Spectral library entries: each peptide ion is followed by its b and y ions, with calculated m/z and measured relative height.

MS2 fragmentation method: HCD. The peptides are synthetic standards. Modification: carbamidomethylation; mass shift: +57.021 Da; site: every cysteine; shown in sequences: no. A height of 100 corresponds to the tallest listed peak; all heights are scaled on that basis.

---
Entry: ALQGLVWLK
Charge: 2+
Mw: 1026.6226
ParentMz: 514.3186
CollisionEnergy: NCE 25
x: [147.1128,185.1284,260.1969,313.1870,422.2580,446.2762,478.8000,545.3446,658.4286,715.4501,843.5087]
rel_int: [29,57,20,21,63,26,9,18,6,100,85]
annotation: ["y1","b2","y2","b3","y7(2+)","y3","y8(2+)","y4","y5","y6","y7"]

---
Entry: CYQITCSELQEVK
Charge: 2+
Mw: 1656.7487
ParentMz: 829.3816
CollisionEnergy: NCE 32
x: [147.1128,246.1812,324.1013,375.2238,452.1598,503.2824,616.3665,832.4411,992.4717,1093.5194,1206.6035,1334.6620]
rel_int: [7,5,37,4,89,14,14,21,33,100,42,25]
annotation: ["y1","y2","b2","y3","b3","y4","y5","y7","y8","y9","y10","y11"]

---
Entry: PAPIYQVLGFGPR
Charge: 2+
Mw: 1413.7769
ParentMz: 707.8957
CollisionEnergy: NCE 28
x: [169.0972,175.1190,266.1499,272.1717,329.1932,379.2340,476.2616,518.7823,533.2831,542.2973,623.8508,646.3671,659.3693,670.3559,745.4355,769.4243,873.4941,882.5084,1036.5575,1149.6415,1246.6942]
rel_int: [17,4,4,2,6,7,3,3,14,4,100,16,12,4,10,3,14,3,33,6,21]
annotation: ["b2","y1","b3","y2","y3","b4","y4","y9(2+)","y5","b5","y11(2+)","y6","y12(2+)","b6","y7","b7","y8","b8","y9","y10","y11"]

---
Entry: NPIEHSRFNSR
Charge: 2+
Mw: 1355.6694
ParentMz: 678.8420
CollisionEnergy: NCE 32
x: [175.1190,212.1030,262.1510,325.1870,452.2308,454.2296,516.7521,523.2623,573.2941,591.2885,591.7861,621.8206,678.3206,834.4217,1032.4969,1182.5651]
rel_int: [9,1,1,4,7,1,1,2,1,1,1,3,100,1,1,1]
annotation: ["y1","b2","y2","b3","y7(2+)","b4","y8(2+)","y4","y9(2+)","b5","b10(2+)","y10(2+)","b6","b7","y8","b10"]

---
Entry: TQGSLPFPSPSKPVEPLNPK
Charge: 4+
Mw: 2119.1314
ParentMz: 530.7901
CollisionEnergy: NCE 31
x: [147.1128,230.1135,244.1656,287.1350,358.2085,402.5678,447.2582,463.9294,487.2511,511.3057,554.8217,568.3453,584.3038,603.3481,646.8641,695.3904,697.3879,731.3723,768.9247,817.4510,893.5091,1021.6041,1108.6361,1205.6888]
rel_int: [3,20,34,4,9,4,11,33,95,9,5,37,12,88,32,98,9,4,6,4,100,5,8,9]
annotation: ["y1","b2","y2","b3","y3","y11(3+)","y8(2+)","y13(3+)","b5","y9(2+)","y10(2+)","y5","b6","y11(2+)","y12(2+)","y13(2+)","y6","b7","y14(2+)","y15(2+)","y8","y9","y10","y11"]

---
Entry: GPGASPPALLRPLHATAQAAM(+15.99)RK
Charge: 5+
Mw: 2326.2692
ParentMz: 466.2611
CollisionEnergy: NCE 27
x: [147.1128,155.0815,212.1030,283.1401,360.6947,370.1721,396.2133,446.7371,450.2493,482.2556,521.2864,527.2998,564.9945,588.6736,592.3235,621.0245,653.3754,682.3860,720.3821,931.0331]
rel_int: [4,21,14,11,3,7,3,5,5,13,4,9,14,24,7,100,44,16,14,5]
annotation: ["y1","b2","b3","b4","y6(2+)","b5","y7(2+)","y8(2+)","y3","y9(2+)","y4","y14(3+)","y15(3+)","y16(3+)","y5","y17(3+)","y18(3+)","y19(3+)","y6","y17(2+)"]

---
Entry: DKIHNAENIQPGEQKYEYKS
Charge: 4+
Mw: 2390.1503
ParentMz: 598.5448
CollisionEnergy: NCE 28
x: [106.0499,199.1077,234.1448,244.1292,247.6397,304.6612,340.1797,357.2133,397.2082,404.7010,409.2082,410.1997,461.7225,473.2375,490.5805,494.2722,518.2645,526.2507,537.7587,566.2695,568.2885,582.2938,595.2881,608.3151,614.7958,633.3024,665.6570,678.8251,678.9887,689.3141,716.6834,723.8522,735.3672,762.7098,787.8815,792.3887,808.3948,817.4091,856.9099,892.4285,922.4377,945.4677,997.9819,1035.5217,1163.5803,1228.5845]
rel_int: [9,1,7,3,1,7,8,1,8,12,1,8,26,3,1,7,24,4,1,6,4,27,1,2,100,1,1,10,2,7,4,2,5,1,2,9,5,2,4,2,10,1,3,6,3,5]
annotation: ["y1","y3(2+)","y2","b2","b4(2+)","b5(2+)","b6(2+)","b3","y3","b7(2+)","y6(2+)","y10(3+)","b8(2+)","y7(2+)","y12(3+)","b4","b9(2+)","y4","y8(2+)","y9(2+)","b15(3+)","b10(2+)","y15(3+)","b5","y10(2+)","y16(3+)","b17(3+)","y11(2+)","y17(3+)","y5","y18(3+)","b13(2+)","y12(2+)","b19(3+)","b14(2+)","y13(2+)","b7","y6","y14(2+)","y15(2+)","b8","y7","b17(2+)","b9","b10","y10"]

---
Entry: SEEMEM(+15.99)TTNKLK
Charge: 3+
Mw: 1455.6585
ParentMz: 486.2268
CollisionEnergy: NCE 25
x: [147.1128,217.0819,260.1969,346.1245,352.7187,426.2364,477.1650,490.7577,502.3347,556.2780,603.3824,620.7993,685.3206,704.4301,851.4655,980.5081]
rel_int: [4,35,2,5,1,4,1,9,2,25,2,100,10,4,2,1]
annotation: ["y1","b2","y2","b3","y6(2+)","y7(2+)","b4","y8(2+)","y4","y9(2+)","y5","y10(2+)","y11(2+)","y6","y7","y8"]

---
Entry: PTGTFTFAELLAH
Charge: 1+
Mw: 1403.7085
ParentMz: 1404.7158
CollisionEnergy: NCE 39
x: [156.0768,199.1077,227.1139,256.1292,340.1979,357.1768,504.2453,605.2930,752.3614]
rel_int: [100,41,55,26,19,63,18,22,17]
annotation: ["y1","b2","y2","b3","y3","b4","b5","b6","b7"]

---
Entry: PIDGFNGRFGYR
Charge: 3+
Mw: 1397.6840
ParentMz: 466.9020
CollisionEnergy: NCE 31
x: [175.1190,211.1441,326.1711,338.1823,349.6903,378.2010,383.1925,395.2037,435.2225,508.7567,537.2674,542.2722,594.7809,644.3038,651.3229,869.4377]
rel_int: [8,5,2,1,1,1,1,2,2,2,67,4,100,1,53,1]
annotation: ["y1","b2","b3","y2","y5(2+)","y6(2+)","b4","y3","y7(2+)","y8(2+)","y9(2+)","y4","y10(2+)","b6","y11(2+)","y7"]

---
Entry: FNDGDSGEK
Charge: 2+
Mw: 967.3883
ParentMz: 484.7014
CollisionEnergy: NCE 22
x: [147.1128,262.1186,333.1768,377.1456,411.1672,420.2089,535.2358,592.2573,707.2842,821.3271]
rel_int: [2,39,2,12,3,14,4,26,100,47]
annotation: ["y1","b2","y3","b3","y8(2+)","y4","y5","y6","y7","y8"]

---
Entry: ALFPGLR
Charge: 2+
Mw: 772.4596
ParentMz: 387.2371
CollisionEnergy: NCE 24
x: [175.1190,185.1284,221.6423,295.1765,332.1969,345.2245,442.2773,589.3456,702.4297]
rel_int: [3,27,21,25,3,7,100,60,1]
annotation: ["y1","b2","y4(2+)","y5(2+)","b3","y3","y4","y5","y6"]

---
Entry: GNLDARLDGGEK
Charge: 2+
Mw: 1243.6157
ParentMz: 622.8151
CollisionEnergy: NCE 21
x: [147.1128,172.0717,390.1983,400.1827,423.2274,505.2253,537.2829,618.3093,740.4050,845.4476,855.4319,960.4745,1098.5175]
rel_int: [28,8,100,9,41,31,8,12,28,21,96,8,25]
annotation: ["y1","b2","y4","b4","y8(2+)","y5","y10(2+)","y6","b7","y8","b8","y9","b11"]

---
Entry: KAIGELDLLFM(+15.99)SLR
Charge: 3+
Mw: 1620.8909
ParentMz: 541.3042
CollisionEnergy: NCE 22
x: [175.1190,200.1394,261.6389,288.2030,313.2234,335.1731,364.2029,375.2350,391.7151,420.7449,448.2571,477.2870,499.2875,522.2704,550.8212,562.3126,612.3715,624.3389,669.3389,727.3985,782.4229,840.4825,895.5070,953.5666,1100.6350]
rel_int: [4,2,3,3,2,37,4,15,19,12,4,12,6,37,6,2,4,4,100,37,23,70,3,28,2]
annotation: ["y1","b2","y4(2+)","y2","b3","y5(2+)","b7(2+)","y3","y6(2+)","b8(2+)","y7(2+)","b9(2+)","b5","y4","b10(2+)","y9(2+)","b6","b11(2+)","y5","b7","y6","b8","y7","b9","b10"]